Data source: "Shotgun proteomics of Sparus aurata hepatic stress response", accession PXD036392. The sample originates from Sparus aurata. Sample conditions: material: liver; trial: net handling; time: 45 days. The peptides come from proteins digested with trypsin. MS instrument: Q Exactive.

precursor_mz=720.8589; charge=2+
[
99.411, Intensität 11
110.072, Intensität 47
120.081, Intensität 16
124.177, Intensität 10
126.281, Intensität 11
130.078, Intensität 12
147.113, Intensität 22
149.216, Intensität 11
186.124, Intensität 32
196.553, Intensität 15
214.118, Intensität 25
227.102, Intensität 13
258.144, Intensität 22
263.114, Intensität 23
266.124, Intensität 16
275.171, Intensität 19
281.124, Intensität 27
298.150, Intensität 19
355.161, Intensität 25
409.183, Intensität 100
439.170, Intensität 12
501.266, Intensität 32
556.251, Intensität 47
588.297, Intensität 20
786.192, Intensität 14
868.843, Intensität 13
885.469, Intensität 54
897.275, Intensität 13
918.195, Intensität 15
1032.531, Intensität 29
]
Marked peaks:
H immonium: 110.072
F immonium: 120.081
y1: 147.113
int PE: 227.102
y2-17: 258.144
b2-18: 263.114
int HQ: 266.124
y2: 275.171
b2: 281.124
int PEQ: 355.161
b3: 409.183
y4: 501.266
b4: 556.251
y5: 588.297
y8: 885.469
y9: 1032.531
Peptide call: [Acetyl]-THQFPSLSPEQK
ID confidence: almost certain, 99%
Theoretical neutral mass: 1439.7045 Da
Precursor error: -0.9 ppm
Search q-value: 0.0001
Taxon: Sparus aurata
Observed mass: 1439.703 Da
Order taken from the database: T1-H2, P5-L7, P9-E10